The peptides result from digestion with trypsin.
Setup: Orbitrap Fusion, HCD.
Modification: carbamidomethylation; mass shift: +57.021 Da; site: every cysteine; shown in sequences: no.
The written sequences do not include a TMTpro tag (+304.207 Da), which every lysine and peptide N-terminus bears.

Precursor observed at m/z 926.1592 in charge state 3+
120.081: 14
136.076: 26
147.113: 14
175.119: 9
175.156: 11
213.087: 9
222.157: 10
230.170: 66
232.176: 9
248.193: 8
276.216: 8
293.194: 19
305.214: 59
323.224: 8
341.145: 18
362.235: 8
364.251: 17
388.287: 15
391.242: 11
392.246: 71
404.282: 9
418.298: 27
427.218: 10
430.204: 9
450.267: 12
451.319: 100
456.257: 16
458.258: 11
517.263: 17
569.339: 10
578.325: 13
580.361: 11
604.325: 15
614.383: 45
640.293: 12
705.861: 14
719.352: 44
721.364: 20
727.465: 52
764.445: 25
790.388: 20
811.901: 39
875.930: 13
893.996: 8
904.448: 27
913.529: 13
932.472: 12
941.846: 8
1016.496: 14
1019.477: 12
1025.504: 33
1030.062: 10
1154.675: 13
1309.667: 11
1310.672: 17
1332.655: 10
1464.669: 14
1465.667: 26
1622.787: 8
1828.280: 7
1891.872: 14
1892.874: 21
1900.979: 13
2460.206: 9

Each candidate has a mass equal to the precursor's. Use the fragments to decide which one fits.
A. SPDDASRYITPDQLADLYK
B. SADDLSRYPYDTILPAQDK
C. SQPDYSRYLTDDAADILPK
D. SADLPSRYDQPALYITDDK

A.

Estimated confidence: very strong, 99%
Peak annotations: imm(Y) 136.076, int(PD) 213.087, tag ion 305.214, int(PDQ) 341.145, a1 364.251, b1 392.246, int(ITPD) 427.218, int(DASR) 430.204, y1 451.319, b7++ 517.263, b3 604.325, y2 614.383, int(PDQLAD) 640.293, b10++ 705.861, b4 719.352, y3 727.465, b5 790.388, b12++ 811.901, b13++ 875.930, y5 913.529, b14++ 932.472, b7-NH3 1016.496, b16++ 1025.504, y7 1154.675, b9 1309.667, b9 isotope 1310.672, b12 1622.787